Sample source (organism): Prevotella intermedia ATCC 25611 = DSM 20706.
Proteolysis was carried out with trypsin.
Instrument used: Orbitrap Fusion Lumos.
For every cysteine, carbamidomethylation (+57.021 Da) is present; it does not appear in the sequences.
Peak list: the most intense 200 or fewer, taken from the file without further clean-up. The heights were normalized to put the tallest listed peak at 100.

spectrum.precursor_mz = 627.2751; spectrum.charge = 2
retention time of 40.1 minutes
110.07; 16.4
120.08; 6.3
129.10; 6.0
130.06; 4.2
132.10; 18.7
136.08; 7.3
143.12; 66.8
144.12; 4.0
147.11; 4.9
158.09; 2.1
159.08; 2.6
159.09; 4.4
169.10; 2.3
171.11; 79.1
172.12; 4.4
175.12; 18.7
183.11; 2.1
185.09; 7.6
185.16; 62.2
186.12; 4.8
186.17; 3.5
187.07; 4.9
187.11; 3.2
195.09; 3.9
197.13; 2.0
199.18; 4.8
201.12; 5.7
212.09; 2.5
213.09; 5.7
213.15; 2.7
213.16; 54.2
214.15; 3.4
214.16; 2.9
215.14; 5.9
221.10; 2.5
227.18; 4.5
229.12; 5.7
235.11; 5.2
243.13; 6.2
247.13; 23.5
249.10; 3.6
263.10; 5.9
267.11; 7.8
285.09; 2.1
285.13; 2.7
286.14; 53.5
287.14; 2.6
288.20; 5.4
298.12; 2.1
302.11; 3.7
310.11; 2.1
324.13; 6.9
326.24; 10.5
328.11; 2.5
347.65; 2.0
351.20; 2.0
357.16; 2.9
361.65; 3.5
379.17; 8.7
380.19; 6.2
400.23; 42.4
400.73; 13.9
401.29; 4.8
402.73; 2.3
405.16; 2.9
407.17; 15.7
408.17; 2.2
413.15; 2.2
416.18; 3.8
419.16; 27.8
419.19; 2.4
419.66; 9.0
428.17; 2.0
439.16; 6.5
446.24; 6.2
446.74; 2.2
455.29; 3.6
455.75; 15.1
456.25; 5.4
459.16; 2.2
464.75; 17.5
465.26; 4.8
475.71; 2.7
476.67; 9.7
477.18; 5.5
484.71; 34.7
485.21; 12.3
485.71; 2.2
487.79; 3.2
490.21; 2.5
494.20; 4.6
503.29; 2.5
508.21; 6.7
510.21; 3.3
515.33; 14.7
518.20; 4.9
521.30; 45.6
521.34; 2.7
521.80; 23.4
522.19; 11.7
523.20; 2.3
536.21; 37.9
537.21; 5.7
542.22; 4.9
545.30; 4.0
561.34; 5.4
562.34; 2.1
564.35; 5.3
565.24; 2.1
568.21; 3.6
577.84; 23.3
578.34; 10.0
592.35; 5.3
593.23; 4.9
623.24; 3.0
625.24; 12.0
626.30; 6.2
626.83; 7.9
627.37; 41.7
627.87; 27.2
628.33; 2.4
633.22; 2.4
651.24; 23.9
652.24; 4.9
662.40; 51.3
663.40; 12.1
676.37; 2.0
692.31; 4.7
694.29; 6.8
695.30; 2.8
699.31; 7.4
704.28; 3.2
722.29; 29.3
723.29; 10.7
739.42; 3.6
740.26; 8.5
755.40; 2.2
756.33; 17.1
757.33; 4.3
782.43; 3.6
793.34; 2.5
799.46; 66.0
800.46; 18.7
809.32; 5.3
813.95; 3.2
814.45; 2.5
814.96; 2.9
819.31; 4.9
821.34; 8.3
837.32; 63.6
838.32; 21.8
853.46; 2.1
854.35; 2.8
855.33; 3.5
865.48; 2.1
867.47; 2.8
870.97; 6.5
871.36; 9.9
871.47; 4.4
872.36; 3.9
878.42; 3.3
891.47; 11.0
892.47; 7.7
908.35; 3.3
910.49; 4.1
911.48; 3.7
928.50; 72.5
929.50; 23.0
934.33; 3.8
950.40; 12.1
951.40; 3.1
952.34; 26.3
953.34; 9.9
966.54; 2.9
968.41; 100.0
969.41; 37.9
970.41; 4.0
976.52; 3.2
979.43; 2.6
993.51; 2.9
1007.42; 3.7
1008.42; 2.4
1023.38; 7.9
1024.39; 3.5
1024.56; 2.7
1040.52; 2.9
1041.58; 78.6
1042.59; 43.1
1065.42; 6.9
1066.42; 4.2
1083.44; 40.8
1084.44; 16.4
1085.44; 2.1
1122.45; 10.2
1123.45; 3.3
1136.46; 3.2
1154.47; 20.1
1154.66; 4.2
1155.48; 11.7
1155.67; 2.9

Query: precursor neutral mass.
By the relation M = (m/z − 1.00728) × 2, M is 1252.536 Da.

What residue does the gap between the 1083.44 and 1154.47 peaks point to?
Observed 71.03, residue mass 71.04, matched to alanine (A).

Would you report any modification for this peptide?
None.

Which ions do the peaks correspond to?
  132.10 y1
  247.13 y2
  699.31 y5
  756.33 y6
  871.36 y7
  968.41 y8
  484.71 y8++
  1083.44 y9
  542.22 y9++
  1154.47 y10
  171.11 b2
  286.14 b3
  692.31 b7
  821.34 b8
  1007.42 b9
  1122.45 b10
  229.12 y2-H2O
  950.40 y8-H2O
  475.71 y8-H2O++
  1065.42 y9-H2O
  1136.46 y10-H2O
  143.12 a2
  793.34 a8
  979.43 a9
  310.11 int(DGH)
  324.13 int(GHE)
  328.11 int(DPD)
  407.17 int(PDGH)
  439.16 int(DGHE)
  510.21 int(GHEW)
  536.21 int(PDGHE)
  568.21 int(HEWD)
  722.29 int(PDGHEW)
  110.07 immonium H
  159.09 immonium W
  144.12 a2 13C
  172.12 b2 13C
  287.14 b3 13C
  408.17 int(PDGH) 13C
  485.21 y8++ 13C
  485.71 y8++ 13C2
  537.21 int(PDGHE) 13C
  723.29 int(PDGHEW) 13C
  757.33 y6 13C
  872.36 y7 13C
  951.40 y8-H2O 13C
  969.41 y8 13C
  970.41 y8 13C2
  1008.42 b9 13C
  1066.42 y9-H2O 13C
  1084.44 y9 13C
  1085.44 y9 13C2
  1123.45 b10 13C
  1155.48 y10 13C

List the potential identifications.
VADPDGHEWDL (0.99)

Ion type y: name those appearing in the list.
y1, y2, y5, y6, y7, y8, y9 and y10.